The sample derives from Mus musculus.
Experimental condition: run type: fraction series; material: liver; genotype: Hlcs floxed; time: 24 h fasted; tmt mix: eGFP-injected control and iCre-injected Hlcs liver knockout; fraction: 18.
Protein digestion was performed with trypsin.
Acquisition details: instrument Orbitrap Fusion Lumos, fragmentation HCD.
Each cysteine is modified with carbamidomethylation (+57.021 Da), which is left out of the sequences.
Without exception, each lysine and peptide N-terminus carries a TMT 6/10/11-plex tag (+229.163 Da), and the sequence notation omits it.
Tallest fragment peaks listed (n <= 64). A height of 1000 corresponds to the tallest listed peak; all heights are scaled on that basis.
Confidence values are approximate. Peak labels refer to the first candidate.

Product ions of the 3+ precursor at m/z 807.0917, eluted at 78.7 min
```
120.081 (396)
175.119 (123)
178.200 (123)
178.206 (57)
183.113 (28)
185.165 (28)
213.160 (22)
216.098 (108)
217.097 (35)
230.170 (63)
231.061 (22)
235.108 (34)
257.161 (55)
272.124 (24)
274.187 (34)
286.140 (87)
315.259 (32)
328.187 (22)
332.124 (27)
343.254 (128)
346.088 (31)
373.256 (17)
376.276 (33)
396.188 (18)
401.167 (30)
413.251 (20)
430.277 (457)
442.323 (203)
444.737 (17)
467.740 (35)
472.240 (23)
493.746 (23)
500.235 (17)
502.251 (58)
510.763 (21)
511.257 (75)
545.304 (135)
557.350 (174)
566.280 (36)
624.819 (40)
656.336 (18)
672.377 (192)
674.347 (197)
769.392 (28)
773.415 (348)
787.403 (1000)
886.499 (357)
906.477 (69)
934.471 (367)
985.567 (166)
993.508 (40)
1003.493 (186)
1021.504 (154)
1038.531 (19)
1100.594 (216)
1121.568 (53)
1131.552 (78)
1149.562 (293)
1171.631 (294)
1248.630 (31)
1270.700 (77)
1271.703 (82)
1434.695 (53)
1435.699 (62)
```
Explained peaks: 175.119 y1 +R | 274.187 y2 +V | 373.256 y3 +V | 430.277 y4 +G | 545.304 y5 +D | 674.347 y6 +E | 773.415 y7 +V | 886.499 y8 +L | 985.567 y9 +V | 1100.594 y10 +D | 1171.631 y11 +A | 1270.700 y12 +V | 343.254 b1 +I | 442.323 b2 +V | 557.350 b3 +N(+0.98) | 672.377 b4 +D | 787.403 b5 +D | 934.471 b6 +F | 1021.504 b7 +S | 1149.562 b8 +Q | 1248.630 b9 +V | 1434.695 b11 +AD | 257.161 y2-NH3 | 413.251 y4-NH3 | 656.336 y6-H2O | 769.392 b5-H2O | 1003.493 b7-H2O | 1131.552 b8-H2O | 315.259 a1 | 906.477 a6 | 993.508 a7 | 1121.568 a8 | 185.165 int(VL-CO) | 213.160 int(VL) | 216.098 int(SQ) | 217.097 int(FS-H2O) | 231.061 int(N(+0.98)D) | 235.108 int(FS) | 272.124 int(DGV) | 286.140 int(VAD) | 328.187 int(DVL) | 346.088 int(N(+0.98)DD) | 401.167 int(VEDG) | 120.081 immonium F | 230.170 whole tag | 1271.703 y12 M+1 | 1435.699 b11 M+1
Match: IVN(+0.98)DDFSQVADVLVEDGVVR, 0.99
Mods: deamidation on N3 | Molecular formula: C103[13C]4H172N25[15N]O37 | Calculated mass: 2418.2481 Da | Matched intensity: 91% | From protein: Dihydropyrimidinase (Dpys, Q9EQF5) | Protein positions: 14-33 | Species: Mus musculus | Measured neutral mass: 2418.253 Da | Order not fixed by the main ion series: none